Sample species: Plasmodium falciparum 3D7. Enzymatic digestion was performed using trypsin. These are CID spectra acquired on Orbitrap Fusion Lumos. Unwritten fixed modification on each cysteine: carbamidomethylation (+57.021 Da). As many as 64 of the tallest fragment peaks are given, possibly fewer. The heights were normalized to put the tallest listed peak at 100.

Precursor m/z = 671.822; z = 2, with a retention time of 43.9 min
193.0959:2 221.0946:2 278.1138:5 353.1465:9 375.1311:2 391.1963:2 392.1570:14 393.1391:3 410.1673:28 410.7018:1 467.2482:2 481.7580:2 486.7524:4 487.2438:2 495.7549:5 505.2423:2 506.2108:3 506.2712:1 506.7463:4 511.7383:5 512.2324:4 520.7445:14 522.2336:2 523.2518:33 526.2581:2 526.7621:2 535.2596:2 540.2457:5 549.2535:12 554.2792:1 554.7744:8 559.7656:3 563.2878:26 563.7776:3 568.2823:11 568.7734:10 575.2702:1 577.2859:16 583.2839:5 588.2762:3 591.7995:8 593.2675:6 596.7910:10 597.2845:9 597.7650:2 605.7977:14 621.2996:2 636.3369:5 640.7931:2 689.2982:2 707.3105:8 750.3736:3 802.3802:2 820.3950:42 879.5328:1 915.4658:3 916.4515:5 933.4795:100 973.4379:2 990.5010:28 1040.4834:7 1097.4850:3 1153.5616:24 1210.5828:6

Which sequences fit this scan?
TPDHAANIIGYGN - 99%

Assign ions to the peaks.
353.1465 [y3]; 410.1673 [y4]; 523.2518 [y5]; 636.3369 [y6]; 750.3736 [y7]; 621.2996 [y12 2+]; 522.2336 [b5]; 593.2675 [b6]; 707.3105 [b7]; 820.3950 [b8]; 410.7018 [b8 2+]; 933.4795 [b9]; 467.2482 [b9 2+]; 990.5010 [b10]; 495.7549 [b10 2+]; 1153.5616 [b11]; 577.2859 [b11 2+]; 1210.5828 [b12]; 605.7977 [b12 2+]; 392.1570 [y4-H2O]; 393.1391 [y4-NH3]; 506.7463 [y10-NH3 2+]; 689.2982 [b7-H2O]; 802.3802 [b8-H2O]; 915.4658 [b9-H2O]; 916.4515 [b9-NH3]; 486.7524 [b10-H2O 2+]; 487.2438 [b10-NH3 2+]; 568.2823 [b11-H2O 2+]; 568.7734 [b11-NH3 2+]; 596.7910 [b12-H2O 2+]; 597.2845 [b12-NH3 2+]; 278.1138 [internal GYG]; 391.1963 [internal IGYG]

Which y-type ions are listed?
y3, y4, y5, y6, y7 and y12.